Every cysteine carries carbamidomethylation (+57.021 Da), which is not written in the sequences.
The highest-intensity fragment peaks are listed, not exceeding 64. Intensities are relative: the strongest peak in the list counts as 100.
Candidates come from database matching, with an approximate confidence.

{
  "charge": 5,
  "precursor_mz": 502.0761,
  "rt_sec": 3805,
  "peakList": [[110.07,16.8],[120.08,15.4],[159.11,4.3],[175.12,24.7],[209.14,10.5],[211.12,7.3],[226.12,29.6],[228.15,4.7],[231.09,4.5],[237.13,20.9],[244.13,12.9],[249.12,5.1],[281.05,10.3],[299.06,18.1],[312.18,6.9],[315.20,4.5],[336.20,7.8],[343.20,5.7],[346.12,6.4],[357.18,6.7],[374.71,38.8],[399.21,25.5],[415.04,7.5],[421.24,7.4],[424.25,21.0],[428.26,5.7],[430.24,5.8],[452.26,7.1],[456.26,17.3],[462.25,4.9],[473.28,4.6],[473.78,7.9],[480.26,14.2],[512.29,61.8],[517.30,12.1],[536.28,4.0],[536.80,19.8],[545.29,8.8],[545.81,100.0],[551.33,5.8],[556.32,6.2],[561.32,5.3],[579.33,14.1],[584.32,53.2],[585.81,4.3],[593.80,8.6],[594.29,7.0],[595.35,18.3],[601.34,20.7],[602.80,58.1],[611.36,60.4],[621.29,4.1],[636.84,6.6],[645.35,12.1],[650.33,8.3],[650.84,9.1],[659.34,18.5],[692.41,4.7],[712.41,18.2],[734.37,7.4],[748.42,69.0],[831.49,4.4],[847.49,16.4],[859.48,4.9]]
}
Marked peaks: 175.12 is y1, 312.18 is y2, 399.21 is y3, 512.29 is y4, 611.36 is y5, 748.42 is y6, 374.71 is y6++, 847.49 is y7, 424.25 is y7++, 473.78 is y8++, 517.30 is y9++, 545.81 is y10++, 595.35 is y11++, 228.15 is b2, 357.18 is b3, 456.26 is b4, 584.32 is b5, 712.41 is b6, 859.48 is b7, 430.24 is b7++, 545.29 is b9++, 602.80 is b10++, 659.34 is b11++, 536.80 is y10-H2O++, 211.12 is b2-NH3, 421.24 is b7-H2O++, 536.28 is b9-H2O++, 593.80 is b10-H2O++, 594.29 is b10-NH3++, 650.33 is b11-H2O++, 428.26 is a4, 556.32 is a5, 831.49 is a7, 209.14 is int. VH-CO, 226.12 is int. VGS-H2O, 237.13 is int. VH, 244.13 is int. VGS, 249.12 is int. FT, 336.20 is int. VVH, 343.20 is int. VGSV, 346.12 is int. TED, 110.07 is H immonium, 120.08 is F immonium, 650.84 is b11-H2O++ iso1
Plausible peptides:
1. AREVQKFTEDLVGSVVHVLSHR [firm]
PTMs: none
Elemental formula: C110H180N34O33
Calculated monoisotopic mass: 2505.3452 Da
Error: -0.4 ppm
Intensity explained: 84%
Protein match: MTOR-associated protein MEAK7 (MEAK7, Q6P9B6)
Residues: 123-144
Order taken from the database: A1-R2, T8-E9

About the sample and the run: Sample origin: Homo sapiens. Proteins were cut into peptides with trypsin. Note that fragmentation was by HCD.